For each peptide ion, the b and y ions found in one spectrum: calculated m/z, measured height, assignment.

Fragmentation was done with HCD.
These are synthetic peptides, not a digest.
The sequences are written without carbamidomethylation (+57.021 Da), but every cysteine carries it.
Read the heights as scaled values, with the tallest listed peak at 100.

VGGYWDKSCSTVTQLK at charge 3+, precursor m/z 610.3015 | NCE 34
147.113 <54> [y1]
157.097 <62> [b2]
214.119 <48> [b3]
260.197 <49> [y2]
377.182 <5> [b4]
388.255 <13> [y3]
489.303 <68> [y4]
563.261 <4> [b5]
576.308 <42> [y10++]
588.372 <30> [y5]
633.822 <32> [y11++]
678.288 <5> [b6]
689.419 <24> [y6]
726.861 <62> [y12++]
776.451 <31> [y7]
806.383 <3> [b7]
808.393 <15> [y13++]
836.904 <32> [y14++]
865.414 <100> [y15++]
936.482 <33> [y8]
1023.514 <69> [y9]
1151.609 <20> [y10]
1241.526 <7> [b11]
1266.636 <24> [y11]
1452.715 <5> [y12]

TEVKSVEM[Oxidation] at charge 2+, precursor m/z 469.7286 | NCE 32
166.053 <100> [y1]
231.098 <75> [b2]
295.096 <9> [y2]
330.166 <7> [b3]
394.164 <8> [y3]
545.293 <17> [b5]
609.291 <23> [y5]
644.361 <20> [b6]
708.360 <69> [y6]
837.402 <13> [y7]

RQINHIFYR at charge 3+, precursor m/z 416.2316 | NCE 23
175.119 <5> [y1]
285.167 <2> [b2]
299.671 <6> [y4++]
325.180 <78> [b5++]
338.182 <5> [y2]
368.200 <7> [y5++]
381.722 <31> [b6++]
398.251 <3> [b3]
455.256 <3> [b7++]
485.251 <100> [y3]
512.294 <33> [b4]
545.793 <2> [y8++]
598.335 <41> [y4]
649.353 <41> [b5]
735.394 <4> [y5]

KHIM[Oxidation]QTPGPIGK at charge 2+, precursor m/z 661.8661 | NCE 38
147.113 <23> [y1]
204.134 <87> [y2]
266.161 <32> [b2]
317.218 <8> [y3]
379.245 <29> [b3]
414.271 <28> [y4]
455.234 <12> [b8++]
471.293 <22> [y5]
568.345 <100> [y6]
597.819 <24> [y11++]
669.393 <20> [y7]
755.387 <20> [b6]
909.461 <40> [b8]
944.487 <18> [y9]
1057.571 <15> [y10]

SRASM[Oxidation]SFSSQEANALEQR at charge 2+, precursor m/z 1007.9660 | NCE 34
175.119 <57> [y1]
303.178 <100> [y2]
315.178 <11> [b3]
432.220 <16> [y3]
545.304 <8> [y4]
616.341 <14> [y5]
730.384 <11> [y6]
801.421 <44> [y7]
930.464 <19> [y8]
1058.522 <12> [y9]
1145.555 <34> [y10]
1232.587 <39> [y11]
1379.655 <36> [y12]
1466.687 <31> [y13]
1712.754 <8> [b16]

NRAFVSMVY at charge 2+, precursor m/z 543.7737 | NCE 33
182.081 <55> [y1]
271.151 <2> [b2]
281.150 <14> [y2]
338.182 <4> [b6++]
489.257 <5> [b4]
588.325 <14> [b5]
675.357 <44> [b6]
806.398 <100> [b7]
905.466 <25> [b8]
972.497 <48> [y8]

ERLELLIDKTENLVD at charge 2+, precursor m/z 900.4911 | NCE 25
233.113 <4> [y2]
286.151 <3> [b2]
399.235 <2> [b3]
460.240 <3> [y4]
528.278 <14> [b4]
589.283 <2> [y5]
641.362 <13> [b5]
670.875 <8> [b11++]
690.330 <4> [y6]
727.896 <17> [b12++]
754.446 <25> [b6]
784.438 <53> [b13++]
818.425 <15> [y7]
833.972 <100> [b14++]
835.970 <10> [y14++]
867.530 <53> [b7]
933.452 <15> [y8]
982.557 <28> [b8]
1046.536 <4> [y9]
1110.652 <12> [b9]
1159.620 <4> [y10]
1211.699 <5> [b10]
1272.705 <3> [y11]
1340.742 <7> [b11]

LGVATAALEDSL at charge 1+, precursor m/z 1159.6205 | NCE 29
132.102 <1> [y1]
171.113 <2> [b2]
219.134 <3> [y2]
270.181 <11> [b3]
334.161 <5> [y3]
341.218 <22> [b4]
442.266 <16> [b5]
463.203 <8> [y4]
513.303 <46> [b6]
576.288 <12> [y5]
584.340 <100> [b7]
647.325 <16> [y6]
697.424 <42> [b8]
718.362 <9> [y7]
819.409 <10> [y8]
826.467 <24> [b9]
890.447 <6> [y9]
941.494 <28> [b10]
1028.526 <13> [b11]
1046.536 <2> [y11]

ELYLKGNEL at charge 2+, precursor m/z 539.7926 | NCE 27
132.102 <43> [y1]
243.134 <50> [b2]
261.145 <4> [y2]
406.197 <8> [b3]
409.724 <5> [b7++]
418.729 <14> [y7++]
432.209 <3> [y4]
475.271 <4> [y8++]
519.281 <2> [b4]
560.304 <49> [y5]
673.388 <50> [y6]
818.441 <9> [b7]
836.451 <100> [y7]
947.483 <16> [b8]
949.535 <4> [y8]